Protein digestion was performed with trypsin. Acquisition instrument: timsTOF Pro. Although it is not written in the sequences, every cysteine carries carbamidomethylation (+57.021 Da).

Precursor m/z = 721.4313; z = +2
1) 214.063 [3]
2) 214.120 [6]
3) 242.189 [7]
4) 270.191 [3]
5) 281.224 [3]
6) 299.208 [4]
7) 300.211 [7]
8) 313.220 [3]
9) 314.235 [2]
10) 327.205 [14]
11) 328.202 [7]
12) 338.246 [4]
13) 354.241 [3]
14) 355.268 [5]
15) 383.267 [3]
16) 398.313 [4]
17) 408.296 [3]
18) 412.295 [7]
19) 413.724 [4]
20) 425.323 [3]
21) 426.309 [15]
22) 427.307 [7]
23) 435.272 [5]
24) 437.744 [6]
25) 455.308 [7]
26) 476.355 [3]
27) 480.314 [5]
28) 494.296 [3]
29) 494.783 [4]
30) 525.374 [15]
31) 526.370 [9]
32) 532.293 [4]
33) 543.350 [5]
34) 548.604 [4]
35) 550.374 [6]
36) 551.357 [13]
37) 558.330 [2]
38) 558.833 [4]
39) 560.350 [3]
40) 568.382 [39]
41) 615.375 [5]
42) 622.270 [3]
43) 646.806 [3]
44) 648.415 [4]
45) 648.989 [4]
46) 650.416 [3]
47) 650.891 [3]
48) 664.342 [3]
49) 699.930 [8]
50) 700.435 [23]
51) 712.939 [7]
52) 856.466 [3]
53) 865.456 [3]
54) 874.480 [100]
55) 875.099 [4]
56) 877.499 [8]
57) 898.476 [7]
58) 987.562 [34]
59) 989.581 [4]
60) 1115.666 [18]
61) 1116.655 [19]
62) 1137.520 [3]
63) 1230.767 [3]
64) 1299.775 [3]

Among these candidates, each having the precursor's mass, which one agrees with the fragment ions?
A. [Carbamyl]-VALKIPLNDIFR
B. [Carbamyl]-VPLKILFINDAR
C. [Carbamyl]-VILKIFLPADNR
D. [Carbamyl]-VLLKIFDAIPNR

Result: A, [Carbamyl]-VALKIPLNDIFR.

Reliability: 0.90
Fragment ions: 214.120 b2; 242.189 int LK; 299.208 a3; 327.205 b3; 426.309 int ALKI; 435.272 y3; 437.744 y7^2+; 532.293 y4-18; 550.374 b5-18; 551.357 b5-17; 558.330 y9^2+; 568.382 b5; 648.415 b6-17; 664.342 y5; 856.466 y7-18; 874.480 y7; 987.562 y8; 989.581 b9-18; 1115.666 y9; 1299.775 y11